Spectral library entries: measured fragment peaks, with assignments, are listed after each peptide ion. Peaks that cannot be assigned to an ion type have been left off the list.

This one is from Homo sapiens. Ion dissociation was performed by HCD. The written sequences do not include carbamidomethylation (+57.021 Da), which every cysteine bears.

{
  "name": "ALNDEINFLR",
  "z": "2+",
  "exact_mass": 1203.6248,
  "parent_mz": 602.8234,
  "peakList": [[120.082,10,"imm. F"],[157.135,100,"a2"],[175.120,22,"y1"],[185.130,24,"b2"],[228.136,7,"internal LN"],[230.078,18,"internal ND"],[288.206,10,"y2"],[359.121,13,"internal NDE"],[435.273,15,"y3"],[532.290,7,"y4-NH3"],[549.318,59,"y4"],[662.402,59,"y5"],[773.432,7,"y6-H2O"],[791.447,43,"y6"],[906.474,35,"y7"],[1003.486,15,"y8-NH3"],[1020.515,54,"y8"]]
}
Posterior probability: 99%